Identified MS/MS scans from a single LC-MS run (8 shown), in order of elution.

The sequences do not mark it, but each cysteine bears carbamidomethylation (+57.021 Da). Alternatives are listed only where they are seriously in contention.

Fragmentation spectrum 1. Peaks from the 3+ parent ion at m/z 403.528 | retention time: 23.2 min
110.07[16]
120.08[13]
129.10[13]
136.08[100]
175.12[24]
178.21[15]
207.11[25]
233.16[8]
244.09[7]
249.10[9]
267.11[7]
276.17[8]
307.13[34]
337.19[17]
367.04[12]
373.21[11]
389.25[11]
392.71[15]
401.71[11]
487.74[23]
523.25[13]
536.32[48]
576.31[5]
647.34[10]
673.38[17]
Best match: YAGDEHFLTR
Estimated probability: 99%
Order not shown by the fragments: G3-D4
Interpreted peaks: 136.08 (immonium Y), 536.32 (y(4)), 207.11 (a(2)), 175.12 (y(1)), 487.74 (y(8)^2+), 337.19 (y(5)^2+), 673.38 (y(5)), 110.07 (immonium H), 392.71 (y(6)-H2O^2+), 120.08 (immonium F), 523.25 (y(9)^2+), 401.71 (y(6)^2+), 389.25 (y(3)), 249.10 (int EH-H2O), 276.17 (y(2)), 244.09 (int AGD), 267.11 (int EH)

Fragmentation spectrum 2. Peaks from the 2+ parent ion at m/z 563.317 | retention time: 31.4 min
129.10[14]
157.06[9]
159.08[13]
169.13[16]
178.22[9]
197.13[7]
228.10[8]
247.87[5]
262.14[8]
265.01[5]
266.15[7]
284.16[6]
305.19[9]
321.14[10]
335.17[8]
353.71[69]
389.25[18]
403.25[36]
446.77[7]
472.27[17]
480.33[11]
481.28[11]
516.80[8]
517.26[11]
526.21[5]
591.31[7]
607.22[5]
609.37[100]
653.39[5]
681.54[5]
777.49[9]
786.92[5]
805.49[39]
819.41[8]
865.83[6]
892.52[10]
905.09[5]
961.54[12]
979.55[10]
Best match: RLPIEPVSSAG
Estimated probability: 99%
Species: Mycolicibacterium smegmatis
Order not shown by the fragments: R1-I4, A10-G11
Interpreted peaks: 609.37 (b(5)), 353.71 (b(6)^2+), 805.49 (b(7)), 403.25 (b(7)^2+), 169.13 (int PV-CO), 159.08 (int SA), 961.54 (b(9)-H2O), 480.33 (b(4)), 517.26 (y(6)), 481.28 (b(9)-H2O^2+), 892.52 (b(8)), 321.14 (y(4)), 979.55 (b(9)), 305.19 (b(5)^2+), 777.49 (a(7)), 516.80 (b(10)-H2O^2+), 197.13 (int PV), 266.15 (int PVS-H2O), 446.77 (b(8)^2+), 284.16 (int PVS)

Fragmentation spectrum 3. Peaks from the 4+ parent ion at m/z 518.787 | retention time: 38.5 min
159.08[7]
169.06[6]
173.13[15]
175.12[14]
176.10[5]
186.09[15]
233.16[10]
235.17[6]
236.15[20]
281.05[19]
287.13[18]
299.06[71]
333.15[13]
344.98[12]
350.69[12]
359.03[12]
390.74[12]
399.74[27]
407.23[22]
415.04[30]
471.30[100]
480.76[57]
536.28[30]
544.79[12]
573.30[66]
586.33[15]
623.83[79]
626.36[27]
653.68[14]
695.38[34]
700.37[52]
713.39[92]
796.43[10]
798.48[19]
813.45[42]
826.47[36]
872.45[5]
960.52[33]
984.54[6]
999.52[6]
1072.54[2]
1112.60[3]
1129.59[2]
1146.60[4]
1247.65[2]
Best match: INRIESITGQFLNDPAKR
Estimated probability: 99%
Order not shown by the fragments: N2-E5, P15-K17
Interpreted peaks: 471.30 (y(4)), 713.39 (b(6)), 623.83 (y(11)^2+), 573.30 (y(10)^2+), 480.76 (y(8)^2+), 700.37 (y(6)), 813.45 (y(7)), 826.47 (b(7)), 695.38 (b(6)-H2O), 960.52 (y(8)), 536.28 (y(9)-NH3^2+), 626.36 (b(5)), 407.23 (y(7)^2+), 236.15 (y(4)^2+), 798.48 (a(7)), 287.13 (int TGQ), 586.33 (y(5)), 186.09 (int GQ), 653.68 (y(17)^3+), 175.12 (y(1)), 333.15 (int GQF), 544.79 (y(9)^2+), 350.69 (y(6)^2+), 796.43 (y(7)-NH3), 159.08 (int TG), 984.54 (b(9)), 1112.60 (b(10))

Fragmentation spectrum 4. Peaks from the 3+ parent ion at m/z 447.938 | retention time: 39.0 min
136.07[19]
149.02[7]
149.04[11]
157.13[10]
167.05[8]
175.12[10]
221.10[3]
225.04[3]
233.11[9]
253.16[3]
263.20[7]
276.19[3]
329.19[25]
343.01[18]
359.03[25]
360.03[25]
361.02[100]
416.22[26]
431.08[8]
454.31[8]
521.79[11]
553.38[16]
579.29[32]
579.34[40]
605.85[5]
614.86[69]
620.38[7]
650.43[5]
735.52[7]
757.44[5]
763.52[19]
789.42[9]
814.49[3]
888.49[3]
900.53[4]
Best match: IALRVPLYSPGR
Estimated probability: 99%
Species: Mycolicibacterium smegmatis
Order not shown by the fragments: L3-R4, P10-G11
Interpreted peaks: 614.86 (y(11)^2+), 579.34 (y(10)^2+), 579.29 (y(5)), 416.22 (y(4)), 329.19 (y(3)), 136.07 (immonium Y), 763.52 (b(7)), 553.38 (b(5)), 157.13 (a(2)), 175.12 (y(1)), 789.42 (y(7)), 454.31 (b(4)), 735.52 (a(7)), 605.85 (y(11)-H2O^2+), 650.43 (b(6)), 888.49 (y(8))

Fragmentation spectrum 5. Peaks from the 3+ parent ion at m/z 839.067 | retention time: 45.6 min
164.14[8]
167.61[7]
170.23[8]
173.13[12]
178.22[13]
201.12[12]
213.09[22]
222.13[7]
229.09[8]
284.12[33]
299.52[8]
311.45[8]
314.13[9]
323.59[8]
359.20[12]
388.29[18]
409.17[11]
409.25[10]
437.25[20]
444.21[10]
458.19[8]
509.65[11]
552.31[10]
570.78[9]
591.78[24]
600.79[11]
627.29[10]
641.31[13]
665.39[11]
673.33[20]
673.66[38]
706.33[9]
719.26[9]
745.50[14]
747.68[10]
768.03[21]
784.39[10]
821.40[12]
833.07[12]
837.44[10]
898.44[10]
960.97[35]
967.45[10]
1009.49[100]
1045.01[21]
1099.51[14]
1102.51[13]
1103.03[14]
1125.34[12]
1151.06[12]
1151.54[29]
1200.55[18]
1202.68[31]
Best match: [+42.0106]-ATPDAPPTDRIEEQDGDITYIR
Estimated probability: 90%
Species: Mycolicibacterium smegmatis
Order not shown by the fragments: A1-T2, P7-D15, G16-D17, T19-R22
Interpreted peaks: 1009.49 (y(17)^2+), 960.97 (y(16)^2+), 284.12 (int PDA), 1045.01 (y(18)^2+), 1102.51 (y(19)^2+), 833.07 (prec-H2O^3+), 1151.06 (y(20)^2+), 409.17 (b(4)-H2O), 665.39 (y(5)), 837.44 (y(7)), 552.31 (y(4)), 314.13 (int TPD)
Probably co-isolated: SIVHPSYNSNTLNNDIMLIKLK [z=3] - 201.12 (b(2)), 388.29 (y(3)), 437.25 (b(4)), 745.50 (y(6)), 784.39 (b(7)), 898.44 (b(8)), 1099.51 (b(10)), 1200.55 (b(11))

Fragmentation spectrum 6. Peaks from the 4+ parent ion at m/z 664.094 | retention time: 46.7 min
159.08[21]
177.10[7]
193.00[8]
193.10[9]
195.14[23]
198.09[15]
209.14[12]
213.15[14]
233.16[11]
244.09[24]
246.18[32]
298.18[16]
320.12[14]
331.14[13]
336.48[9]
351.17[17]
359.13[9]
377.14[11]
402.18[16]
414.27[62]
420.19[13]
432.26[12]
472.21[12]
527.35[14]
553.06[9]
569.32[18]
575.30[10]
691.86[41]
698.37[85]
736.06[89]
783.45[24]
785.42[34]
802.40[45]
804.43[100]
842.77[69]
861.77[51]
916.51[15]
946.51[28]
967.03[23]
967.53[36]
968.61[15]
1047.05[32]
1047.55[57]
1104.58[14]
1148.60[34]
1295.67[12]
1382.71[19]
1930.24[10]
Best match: AGDGFICTSGKGEELYAEKLIPAVK
Estimated probability: 90%
Species: Mycolicibacterium smegmatis
Order not shown by the fragments: A1-D3, G4-F5, S9-Y16, A17-L20, P22-A23, V24-K25
Interpreted peaks: 736.06 (y(20)^3+), 698.37 (y(19)^3+), 414.27 (y(4)), 1047.55 (y(19)^2+ 13C), 967.53 (y(18)^2+ 13C), 1047.05 (y(19)^2+), 246.18 (y(2)), 244.09 (b(3)), 967.03 (y(18)^2+), 916.51 (y(17)^2+), 968.61 (y(9)), 320.12 (int DGF), 527.35 (y(5)), 377.14 (int GDGF)

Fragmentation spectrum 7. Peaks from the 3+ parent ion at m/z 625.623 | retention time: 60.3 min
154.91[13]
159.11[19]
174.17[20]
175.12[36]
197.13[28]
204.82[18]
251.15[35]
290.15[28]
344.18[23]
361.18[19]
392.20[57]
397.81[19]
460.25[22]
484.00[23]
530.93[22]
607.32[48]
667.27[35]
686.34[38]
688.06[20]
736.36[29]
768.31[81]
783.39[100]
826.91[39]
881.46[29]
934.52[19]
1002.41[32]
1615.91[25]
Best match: LCNLASITSFTFDDDR
Estimated probability: 90%
Species: Mycolicibacterium smegmatis
Order not shown by the fragments: L1-T8, S9-F10, F12-D14
Interpreted peaks: 768.31 (y(6)), 175.12 (y(1)), 667.27 (y(5)), 1002.41 (y(8)), 290.15 (y(2))

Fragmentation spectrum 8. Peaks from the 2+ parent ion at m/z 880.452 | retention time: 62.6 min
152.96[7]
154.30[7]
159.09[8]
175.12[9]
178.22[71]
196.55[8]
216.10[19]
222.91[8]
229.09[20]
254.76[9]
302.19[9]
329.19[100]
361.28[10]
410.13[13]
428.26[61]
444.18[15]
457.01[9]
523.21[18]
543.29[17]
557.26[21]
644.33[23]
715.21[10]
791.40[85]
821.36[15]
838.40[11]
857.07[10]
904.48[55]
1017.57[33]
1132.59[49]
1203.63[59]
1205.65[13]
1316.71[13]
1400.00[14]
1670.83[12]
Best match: TNNNLADLIFTDVPGR
Estimated probability: 99%
Species: Mycolicibacterium smegmatis
Order not shown by the fragments: T1-N2, P14-G15
Interpreted peaks: 329.19 (y(3)), 791.40 (y(7)), 428.26 (y(4)), 1203.63 (y(11)), 904.48 (y(8)), 1132.59 (y(10)), 1017.57 (y(9)), 644.33 (y(6)), 557.26 (b(5)), 229.09 (int NN), 216.10 (b(2)), 543.29 (y(5)), 444.18 (b(4)), 1316.71 (y(12)), 838.40 (b(8)-H2O), 175.12 (y(1))

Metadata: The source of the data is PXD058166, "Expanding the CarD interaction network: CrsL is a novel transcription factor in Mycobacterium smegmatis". The sample was taken from Mycolicibacterium smegmatis. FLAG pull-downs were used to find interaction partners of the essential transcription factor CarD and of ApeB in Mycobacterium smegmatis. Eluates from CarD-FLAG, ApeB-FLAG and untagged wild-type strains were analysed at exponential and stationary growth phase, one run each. Recorded for this sample: material: cells; genotype: ApeB-FLAG; treatment: anhydrotetracycline induction; dose: 10 ng/mL anhydrotetracycline; time: stationary phase (24 h); medium: Middlebrook 7H9 with 0.2% glycerol and 0.05% Tween 80; extract: anti-FLAG immunoprecipitation eluate. Enzyme used for proteolysis: trypsin. Setup: Orbitrap Fusion Lumos, HCD.